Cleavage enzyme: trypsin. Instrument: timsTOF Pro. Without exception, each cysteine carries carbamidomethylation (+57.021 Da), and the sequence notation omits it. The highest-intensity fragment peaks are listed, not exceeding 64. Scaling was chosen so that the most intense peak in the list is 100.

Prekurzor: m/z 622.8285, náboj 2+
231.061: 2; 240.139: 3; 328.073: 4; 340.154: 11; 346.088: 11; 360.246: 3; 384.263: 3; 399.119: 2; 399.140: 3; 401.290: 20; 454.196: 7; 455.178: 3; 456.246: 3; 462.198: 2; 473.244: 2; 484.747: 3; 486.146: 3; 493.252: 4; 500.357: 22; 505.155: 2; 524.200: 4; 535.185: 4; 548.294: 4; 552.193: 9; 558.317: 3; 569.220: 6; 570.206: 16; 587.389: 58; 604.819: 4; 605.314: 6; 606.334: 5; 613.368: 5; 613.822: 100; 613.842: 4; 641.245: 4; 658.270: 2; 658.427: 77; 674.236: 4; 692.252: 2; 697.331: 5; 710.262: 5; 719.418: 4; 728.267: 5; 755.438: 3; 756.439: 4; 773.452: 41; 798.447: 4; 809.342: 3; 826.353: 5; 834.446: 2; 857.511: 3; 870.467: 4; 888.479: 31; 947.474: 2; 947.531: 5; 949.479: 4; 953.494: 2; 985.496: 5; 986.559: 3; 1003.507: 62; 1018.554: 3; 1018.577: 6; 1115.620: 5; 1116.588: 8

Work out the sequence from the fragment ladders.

Precursor at m/z 622.8285 and 2+, hence neutral mass 1243.642 Da.

Take water plus a proton (19.018) as the start and read the y series from the C-terminus:
y(n) 401.290: +382.272 = a gap that this step does not resolve
y(n) 500.357: +99.067 = V
y(n) 587.389: +87.032 = S
y(n) 658.427: +71.038 = A
y(n) 773.452: +115.025 = D
y(n) 888.479: +115.027 = D
y(n) 1003.507: +115.028 = D
y(n) 1116.588: +113.081 = L/I
Last y ion to whole peptide (MH+): 128.06 = Q

Combined: QLDDDASV[382.272 Da]. These steps give only the mass of each gap. Leu and Ile weigh the same, so both are written L.

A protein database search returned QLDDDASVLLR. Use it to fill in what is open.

382.272: LLR, 382.269 by calculation
The whole peptide comes to 1243.641 Da, against 1243.642 measured.

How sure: 99%
Matched peaks: p-H2O 2+ at 613.822, y6 at 658.427, y9 at 1003.507, y5 at 587.389, y7 at 773.452, y8 at 888.479, y4 at 500.357, y3 at 401.290, b5-NH3 at 570.206, b3-NH3 at 340.154, int DDD at 346.088, y10 at 1116.588, b4-H2O at 454.196, b5-H2O at 569.220, b8-H2O at 826.353, y9-H2O at 985.496, b7-NH3 at 728.267, b6-NH3 at 641.245, y9-H2O 2+ at 493.252, y8-H2O at 870.467, b4-NH3 at 455.178, y7-H2O at 755.438, y3-NH3 at 384.263, b6 at 658.270, int DD at 231.061